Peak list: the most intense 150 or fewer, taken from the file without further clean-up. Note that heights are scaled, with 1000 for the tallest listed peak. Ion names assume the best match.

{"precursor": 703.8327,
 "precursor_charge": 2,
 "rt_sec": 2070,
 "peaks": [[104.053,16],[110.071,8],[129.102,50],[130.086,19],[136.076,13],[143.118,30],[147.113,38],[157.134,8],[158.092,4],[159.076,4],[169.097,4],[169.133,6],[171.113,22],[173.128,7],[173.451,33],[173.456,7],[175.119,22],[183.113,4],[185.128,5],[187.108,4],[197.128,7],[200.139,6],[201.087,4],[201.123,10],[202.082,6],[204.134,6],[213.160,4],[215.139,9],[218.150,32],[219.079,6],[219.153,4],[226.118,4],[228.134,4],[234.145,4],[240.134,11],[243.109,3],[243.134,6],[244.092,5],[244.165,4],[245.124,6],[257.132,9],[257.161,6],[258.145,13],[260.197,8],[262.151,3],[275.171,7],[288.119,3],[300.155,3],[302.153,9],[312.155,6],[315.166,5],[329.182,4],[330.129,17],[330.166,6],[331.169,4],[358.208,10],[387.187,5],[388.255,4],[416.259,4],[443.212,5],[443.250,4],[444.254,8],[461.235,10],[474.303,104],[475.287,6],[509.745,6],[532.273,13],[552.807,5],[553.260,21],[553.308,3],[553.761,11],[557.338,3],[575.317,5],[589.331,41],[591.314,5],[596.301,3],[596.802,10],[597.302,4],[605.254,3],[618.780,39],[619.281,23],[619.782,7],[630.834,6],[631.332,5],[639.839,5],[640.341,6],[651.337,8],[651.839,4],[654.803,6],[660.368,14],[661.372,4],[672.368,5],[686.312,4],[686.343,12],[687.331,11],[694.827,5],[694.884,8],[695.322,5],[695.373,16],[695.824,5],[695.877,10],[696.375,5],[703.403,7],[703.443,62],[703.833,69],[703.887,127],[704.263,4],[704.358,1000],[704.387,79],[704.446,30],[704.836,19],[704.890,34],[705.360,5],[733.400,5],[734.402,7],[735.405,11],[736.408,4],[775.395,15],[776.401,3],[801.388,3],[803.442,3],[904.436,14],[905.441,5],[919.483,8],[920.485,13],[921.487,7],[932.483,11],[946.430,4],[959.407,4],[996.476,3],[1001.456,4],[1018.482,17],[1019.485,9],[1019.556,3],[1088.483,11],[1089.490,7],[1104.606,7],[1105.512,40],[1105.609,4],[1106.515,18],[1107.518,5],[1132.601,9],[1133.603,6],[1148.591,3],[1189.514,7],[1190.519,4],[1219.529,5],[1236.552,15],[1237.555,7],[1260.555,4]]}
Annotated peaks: 147.113 y1, 218.150 y2, 461.235 y4, 532.273 y5, 660.368 y6, 775.395 y7, 904.436 y8, 1018.482 y9, 509.745 y9^2, 1105.512 y10, 553.260 y10^2, 1236.552 y11, 618.780 y11^2, 171.113 b2, 302.153 b3, 946.430 b9, 1189.514 b11, 1260.555 b12, 129.102 y1-H2O, 130.086 y1-NH3, 200.139 y2-H2O, 201.123 y2-NH3, 329.182 y3-H2O, 330.166 y3-NH3, 1001.456 y9-NH3, 1088.483 y10-NH3, 1219.529 y11-NH3, 143.118 a2, 694.827 p-H2O^2, 695.322 p-NH3^2, 703.833 p^2, 315.166 int DKA, 104.053 imm(M), 219.153 y2+i, 553.761 y10^2+i, 619.281 y11^2+i, 619.782 y11^2+2i, 661.372 y6+i, 695.824 p-NH3^2+i, 776.401 y7+i, 905.441 y8+i, 1019.485 y9+i, 1089.490 y10-NH3+i, 1106.515 y10+i, 1107.518 y10+2i, 1190.519 b11+i, 1237.555 y11+i
Rank 1: GLMSNEDKANEAK - very high
PTMs: none; Formula: C56H95N17O23S; Calculated monoisotopic mass: 1405.6507 Da; Precursor error: +0.1 ppm; Matched intensity: 24%; Source protein: Chaperone protein DnaK (dnaK, A0AA86AMD5); Residues: 74-86; Species: Sulfurospirillum multivorans; Measured neutral mass: 1405.651 Da; Cleavage: one end was not made by the enzyme

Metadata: Species in the dataset: Sulfurospirillum multivorans and Sulfurospirillum cavolei NBRC 109482. The proteins were cleaved with trypsin. Instrument: Orbitrap Fusion; fragmentation: HCD.